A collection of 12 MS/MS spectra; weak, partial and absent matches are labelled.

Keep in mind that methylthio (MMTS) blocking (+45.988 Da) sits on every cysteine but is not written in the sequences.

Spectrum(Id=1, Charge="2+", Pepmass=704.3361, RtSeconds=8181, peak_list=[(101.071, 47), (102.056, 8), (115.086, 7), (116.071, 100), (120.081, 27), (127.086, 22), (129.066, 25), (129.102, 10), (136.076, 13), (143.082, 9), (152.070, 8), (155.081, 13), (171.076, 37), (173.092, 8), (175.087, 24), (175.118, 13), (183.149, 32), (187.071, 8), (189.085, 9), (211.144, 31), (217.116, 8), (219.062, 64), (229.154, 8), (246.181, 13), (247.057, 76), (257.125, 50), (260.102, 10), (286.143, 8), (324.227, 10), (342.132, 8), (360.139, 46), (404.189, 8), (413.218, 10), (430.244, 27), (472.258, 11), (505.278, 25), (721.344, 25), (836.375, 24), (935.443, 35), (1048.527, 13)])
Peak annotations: imm. E = 102.056, y1-H2O = 129.102, a2 = 219.062, y2-NH3 = 229.154, y2 = 246.181, b2 = 247.057, int PLL = 324.227, b3-H2O = 342.132, b3 = 360.139, y3-H2O = 430.244, y4 = 505.278, y6 = 721.344, y7 = 836.375, y8 = 935.443, y9 = 1048.527
Candidate: CPLLVDSEGW[Oxidation]VK
Chance of being right: 75%
Close rivals: none

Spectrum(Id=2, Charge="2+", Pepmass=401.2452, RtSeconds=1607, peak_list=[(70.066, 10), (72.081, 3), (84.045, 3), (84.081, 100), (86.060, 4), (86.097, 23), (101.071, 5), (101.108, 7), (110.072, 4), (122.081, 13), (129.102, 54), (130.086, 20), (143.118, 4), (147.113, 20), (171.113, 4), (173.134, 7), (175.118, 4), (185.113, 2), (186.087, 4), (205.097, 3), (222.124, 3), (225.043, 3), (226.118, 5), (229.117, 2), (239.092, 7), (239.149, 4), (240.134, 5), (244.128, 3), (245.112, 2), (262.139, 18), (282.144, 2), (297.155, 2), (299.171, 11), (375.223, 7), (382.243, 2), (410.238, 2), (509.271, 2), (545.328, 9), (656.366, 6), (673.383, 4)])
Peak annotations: imm. Q-NH3 = 84.045, imm. K-NH3 = 84.081, imm. L/I = 86.097, a1 = 101.071, imm. K = 101.108, y1-H2O = 129.102, y1-NH3 = 130.086, y1 = 147.113, b2-H2O = 239.149, b2-NH3 = 240.134, y2-H2O = 244.128, y2-NH3 = 245.112, y2 = 262.139, b3-NH3 = 297.155, y3 = 375.223, b4-NH3 = 410.238, y5 = 545.328
Candidate: QKGLLDK
Chance of being right: 70%
Close rivals: KQGLLDK [10%]
The fragments do not clearly separate these candidates.

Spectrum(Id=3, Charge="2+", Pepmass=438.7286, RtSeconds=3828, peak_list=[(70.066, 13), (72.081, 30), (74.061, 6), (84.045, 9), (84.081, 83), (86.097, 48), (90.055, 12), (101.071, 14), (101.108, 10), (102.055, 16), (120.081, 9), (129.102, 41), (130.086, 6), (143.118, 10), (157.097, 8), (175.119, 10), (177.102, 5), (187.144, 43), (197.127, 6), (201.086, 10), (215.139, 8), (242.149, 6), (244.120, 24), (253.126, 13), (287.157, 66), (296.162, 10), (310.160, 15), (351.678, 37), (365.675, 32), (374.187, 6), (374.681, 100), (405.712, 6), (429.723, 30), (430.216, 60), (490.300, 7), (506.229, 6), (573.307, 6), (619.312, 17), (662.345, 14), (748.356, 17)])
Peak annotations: imm. P = 70.066, imm. E-H2O = 84.045, imm. K-NH3 = 84.081, imm. L/I = 86.097, a1 = 101.108, imm. E = 102.055, y1-H2O = 129.102, y1-NH3 = 130.086, b6^2 = 365.675, y6^2 = 374.681, precursor-H2O^2 = 429.723, precursor-NH3^2 = 430.216, y6 = 748.356
Candidate: KPIDM[Oxidation]EK
Chance of being right: 55%
Close rivals: KP[Oxidation]IDMEK [25%]
Too few site-determining ions to place the modification firmly.

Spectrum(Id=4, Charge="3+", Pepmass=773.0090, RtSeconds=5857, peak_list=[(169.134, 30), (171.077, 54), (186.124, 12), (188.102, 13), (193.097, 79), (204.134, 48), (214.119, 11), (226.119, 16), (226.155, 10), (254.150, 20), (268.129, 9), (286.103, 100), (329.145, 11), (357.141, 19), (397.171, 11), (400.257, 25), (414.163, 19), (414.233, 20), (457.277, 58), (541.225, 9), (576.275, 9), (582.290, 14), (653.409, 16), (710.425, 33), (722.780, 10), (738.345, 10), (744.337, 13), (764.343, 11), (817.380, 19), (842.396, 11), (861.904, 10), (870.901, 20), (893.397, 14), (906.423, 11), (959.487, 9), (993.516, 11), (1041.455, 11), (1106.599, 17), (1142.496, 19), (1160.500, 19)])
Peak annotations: y13^2 = 744.337, b11 = 1142.496
Candidate: LSVACFYGGTPYGGQFERM[Dioxidation]R
Chance of being right: 25%
Close rivals: none

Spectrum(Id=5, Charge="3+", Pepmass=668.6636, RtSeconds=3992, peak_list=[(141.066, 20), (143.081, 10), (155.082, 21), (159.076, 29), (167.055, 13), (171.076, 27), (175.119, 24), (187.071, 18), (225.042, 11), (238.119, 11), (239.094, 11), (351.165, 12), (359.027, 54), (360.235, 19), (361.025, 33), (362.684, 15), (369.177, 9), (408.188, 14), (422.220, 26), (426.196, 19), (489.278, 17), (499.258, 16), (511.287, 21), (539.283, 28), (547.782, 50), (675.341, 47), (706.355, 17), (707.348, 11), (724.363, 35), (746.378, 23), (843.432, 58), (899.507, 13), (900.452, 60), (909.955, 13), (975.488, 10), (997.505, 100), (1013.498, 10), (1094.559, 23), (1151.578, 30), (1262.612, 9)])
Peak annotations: int P[Oxidation]G-CO = 143.081, int GP = 155.082, a2 = 159.076, int P[Oxidation]G = 171.076, y1 = 175.119, b2 = 187.071, y3 = 360.235, y8^2 = 422.220, y4 = 489.278, y10^2 = 499.258, int P[Oxidation]GP[Oxidation]VGV = 539.283, y11^2 = 547.782, y6 = 675.341, y7 = 746.378, y8 = 843.432, y9 = 900.452, y10 = 997.505, y11 = 1094.559, y12 = 1151.578, y13-NH3 = 1262.612
Candidate: GEP[Oxidation]GP[Oxidation]VGVQGPPGPAGEEGKR
Chance of being right: 70%
Close rivals: none

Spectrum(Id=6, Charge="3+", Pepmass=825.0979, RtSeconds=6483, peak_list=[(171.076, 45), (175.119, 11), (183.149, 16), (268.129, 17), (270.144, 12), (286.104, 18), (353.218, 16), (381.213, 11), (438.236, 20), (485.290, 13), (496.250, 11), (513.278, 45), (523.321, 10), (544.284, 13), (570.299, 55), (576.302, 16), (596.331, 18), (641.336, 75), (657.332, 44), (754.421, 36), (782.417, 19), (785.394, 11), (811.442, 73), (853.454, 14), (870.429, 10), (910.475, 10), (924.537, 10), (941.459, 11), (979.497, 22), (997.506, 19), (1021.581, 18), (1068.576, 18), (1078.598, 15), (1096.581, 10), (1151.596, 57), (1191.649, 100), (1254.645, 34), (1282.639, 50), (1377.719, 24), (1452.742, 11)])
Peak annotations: -
Candidate: unknown

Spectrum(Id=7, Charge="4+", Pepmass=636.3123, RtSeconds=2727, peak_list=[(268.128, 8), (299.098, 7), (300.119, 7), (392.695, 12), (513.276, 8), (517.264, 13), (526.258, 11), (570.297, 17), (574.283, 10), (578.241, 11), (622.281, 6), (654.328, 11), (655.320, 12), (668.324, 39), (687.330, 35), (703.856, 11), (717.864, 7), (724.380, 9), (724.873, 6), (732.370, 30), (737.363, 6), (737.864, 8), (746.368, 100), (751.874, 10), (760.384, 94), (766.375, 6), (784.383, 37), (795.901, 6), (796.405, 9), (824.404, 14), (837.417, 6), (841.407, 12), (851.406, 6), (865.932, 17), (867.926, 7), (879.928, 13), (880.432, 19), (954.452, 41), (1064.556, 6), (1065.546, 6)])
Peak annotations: int GPP[Oxidation] = 268.128, int P[Oxidation]GE = 300.119, y8^2 = 392.695, y5 = 517.264, y11^2 = 526.258, y6 = 574.283, b7 = 655.320, b14^2 = 668.324, y7 = 687.330, b15^2 = 717.864, b24^3 = 737.363, b16-NH3^2 = 737.864, b16^2 = 746.368, y8-H2O = 766.375, y8 = 784.383, y9 = 841.407, b19^2 = 879.928, b10 = 880.432, y10 = 954.452
Candidate: GPRGETGPAGRP[Oxidation]GEVGPP[Oxidation]GPP[Oxidation]GP[Oxidation]AGEK
Chance of being right: 40%
Close rivals: none

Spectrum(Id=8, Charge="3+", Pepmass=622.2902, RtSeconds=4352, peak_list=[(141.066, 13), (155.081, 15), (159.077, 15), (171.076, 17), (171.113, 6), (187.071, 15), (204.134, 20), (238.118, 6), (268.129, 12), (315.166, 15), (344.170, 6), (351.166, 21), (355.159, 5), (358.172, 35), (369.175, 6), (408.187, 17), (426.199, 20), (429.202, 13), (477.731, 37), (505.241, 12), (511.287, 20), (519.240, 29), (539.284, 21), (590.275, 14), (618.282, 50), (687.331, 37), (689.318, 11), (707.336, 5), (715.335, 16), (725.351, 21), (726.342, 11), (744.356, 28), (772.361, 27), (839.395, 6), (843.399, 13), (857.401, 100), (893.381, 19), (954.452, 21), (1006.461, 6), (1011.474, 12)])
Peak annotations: b2 = 155.081, b3 = 268.129, y7^2 = 358.172, y5 = 505.241, y6 = 618.282, y7 = 715.335, y8 = 772.361, y9 = 843.399
Candidate: GPP[Oxidation]GP[Oxidation]M[Oxidation]GPP[Oxidation]GLAGPP[Oxidation]GESGR
Chance of being right: 10%
Close rivals: GPP[Oxidation]GPM[Oxidation]GP[Oxidation]P[Oxidation]GLAGPP[Oxidation]GESGR [10%]; GPP[Oxidation]GP[Oxidation]MGP[Oxidation]P[Oxidation]GLAGPP[Oxidation]GESGR [5%]
Too few site-determining ions to place the modification firmly.

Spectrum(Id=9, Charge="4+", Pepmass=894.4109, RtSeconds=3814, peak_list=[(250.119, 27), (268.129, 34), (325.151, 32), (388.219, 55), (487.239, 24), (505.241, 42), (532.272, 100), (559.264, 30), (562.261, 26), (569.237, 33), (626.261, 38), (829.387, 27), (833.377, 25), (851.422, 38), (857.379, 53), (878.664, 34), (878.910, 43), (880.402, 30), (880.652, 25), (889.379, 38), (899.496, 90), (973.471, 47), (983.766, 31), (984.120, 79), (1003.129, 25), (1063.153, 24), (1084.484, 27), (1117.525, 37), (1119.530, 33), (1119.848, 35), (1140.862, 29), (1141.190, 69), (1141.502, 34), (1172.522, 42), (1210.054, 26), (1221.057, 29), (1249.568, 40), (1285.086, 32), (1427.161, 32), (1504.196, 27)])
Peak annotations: b3-H2O = 250.119, b3 = 268.129, b4 = 325.151, y4 = 388.219, y10^2 = 487.239, b6-CH4SO = 505.241, y6 = 532.272, y12^2 = 559.264, b7-CH4SO = 562.261, b6 = 569.237, b7 = 626.261, b10-CH4SO = 829.387, y27^3 = 833.377, y10 = 973.471, b35^3 = 1063.153, y12 = 1117.525, b37^3 = 1119.848, y37^3 = 1140.862, y37^3 13C = 1141.190, y25^2 = 1172.522, y26^2 = 1221.057, y27^2 = 1249.568, y28^2 = 1285.086
Candidate: GPP[Oxidation]GPM[Oxidation]GP[Oxidation]PGLAGPP[Oxidation]GESGREGAP[Oxidation]GAEGSP[Oxidation]GRDGSP[Oxidation]GAK
Chance of being right: 20%
Close rivals: GP[Oxidation]PGPM[Oxidation]GPP[Oxidation]GLAGPP[Oxidation]GESGREGAP[Oxidation]GAEGSP[Oxidation]GRDGSP[Oxidation]GAK [20%]
Too few site-determining ions to place the modification firmly.

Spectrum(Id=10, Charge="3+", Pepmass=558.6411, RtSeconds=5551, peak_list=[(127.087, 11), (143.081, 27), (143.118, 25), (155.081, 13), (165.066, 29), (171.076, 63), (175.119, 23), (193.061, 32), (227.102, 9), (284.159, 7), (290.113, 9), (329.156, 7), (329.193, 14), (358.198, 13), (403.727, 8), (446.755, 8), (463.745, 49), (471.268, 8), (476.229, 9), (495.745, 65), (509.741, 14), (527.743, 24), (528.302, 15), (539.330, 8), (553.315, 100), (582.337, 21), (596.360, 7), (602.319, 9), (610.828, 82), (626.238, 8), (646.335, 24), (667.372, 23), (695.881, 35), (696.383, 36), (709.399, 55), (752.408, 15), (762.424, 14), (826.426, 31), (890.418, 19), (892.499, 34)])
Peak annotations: a2 = 143.118, y1 = 175.119, y5 = 471.268, y8 = 696.383
Candidate: GLPGERGRPGAPGPAGAR selected as M+1
Chance of being right: 55%
Close rivals: none

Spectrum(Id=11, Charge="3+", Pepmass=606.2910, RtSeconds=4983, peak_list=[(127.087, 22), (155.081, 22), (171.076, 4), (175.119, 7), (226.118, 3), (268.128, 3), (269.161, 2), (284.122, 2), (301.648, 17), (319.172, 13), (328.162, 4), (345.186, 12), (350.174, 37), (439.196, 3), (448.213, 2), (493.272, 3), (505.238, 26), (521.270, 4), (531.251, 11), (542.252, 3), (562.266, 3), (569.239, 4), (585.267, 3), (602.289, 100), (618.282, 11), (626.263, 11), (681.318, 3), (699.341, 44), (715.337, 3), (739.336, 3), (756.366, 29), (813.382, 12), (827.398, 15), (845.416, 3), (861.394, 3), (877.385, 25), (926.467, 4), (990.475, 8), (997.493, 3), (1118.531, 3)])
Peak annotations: a2 = 127.087, b2 = 155.081, int P[Oxidation]G = 171.076, y1 = 175.119, int AGP = 226.118, b3 = 268.128, int PGE = 284.122, y6^2 = 301.648, y3 = 319.172, y7^2 = 350.174, y4 = 448.213, y5 = 505.238, b6 = 569.239, y6-NH3 = 585.267, y6 = 602.289, b7 = 626.263, y7 = 699.341, y8-NH3 = 739.336, y8 = 756.366, b10-CH4SO = 813.382, y9 = 827.398, b10 = 877.385, b11-CH4SO = 926.467, b11 = 990.475, y11 = 997.493, b13 = 1118.531
Candidate: GPP[Oxidation]GPM[Oxidation]GPPGLAGPPGESGR
Chance of being right: 45%
Close rivals: GPP[Oxidation]GP[Oxidation]MGPPGLAGPPGESGR [15%]; GP[Oxidation]P[Oxidation]GPMGPPGLAGPPGESGR [5%]
Too few site-determining ions to place the modification firmly.

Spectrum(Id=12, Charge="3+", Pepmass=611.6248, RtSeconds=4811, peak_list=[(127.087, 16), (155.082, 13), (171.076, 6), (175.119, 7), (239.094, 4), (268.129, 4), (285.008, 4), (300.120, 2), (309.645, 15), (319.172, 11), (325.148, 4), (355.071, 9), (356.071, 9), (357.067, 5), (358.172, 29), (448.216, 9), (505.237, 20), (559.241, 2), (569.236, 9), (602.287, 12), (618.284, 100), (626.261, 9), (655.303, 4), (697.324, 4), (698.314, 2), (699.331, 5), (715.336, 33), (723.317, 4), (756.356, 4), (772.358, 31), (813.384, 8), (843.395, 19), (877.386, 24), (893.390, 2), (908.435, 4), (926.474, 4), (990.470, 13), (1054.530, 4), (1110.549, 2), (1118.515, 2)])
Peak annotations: a2 = 127.087, b2 = 155.082, int P[Oxidation]G = 171.076, y1 = 175.119, b3 = 268.129, int P[Oxidation]GE = 300.120, y6^2 = 309.645, y3 = 319.172, b4 = 325.148, y7^2 = 358.172, y4 = 448.216, y5 = 505.237, b6 = 569.236, y6 = 618.284, b7 = 626.261, y7-H2O = 697.324, y7-NH3 = 698.314, y7 = 715.336, b8 = 723.317, y8 = 772.358, b10-CH4SO = 813.384, y9 = 843.395, b10 = 877.386, b11-CH4SO = 926.474, b11 = 990.470, b13-CH4SO = 1054.530, y12 = 1110.549
Candidate: GPP[Oxidation]GPM[Oxidation]GPPGLAGPP[Oxidation]GESGR
Chance of being right: 50%
Close rivals: GPP[Oxidation]GP[Oxidation]MGPPGLAGPP[Oxidation]GESGR [15%]
Too few site-determining ions to place the modification firmly.

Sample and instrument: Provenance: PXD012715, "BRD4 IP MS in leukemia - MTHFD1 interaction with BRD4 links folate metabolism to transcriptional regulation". The sample was prepared from Homo sapiens. Sample details: material: nuclear extract of leukemia cells; treatment: IgG control pull-down; extract: BRD4 immunopurification, on-bead digest. Proteins were proteolysed with trypsin. Instrument: Q Exactive (fragmentation by HCD).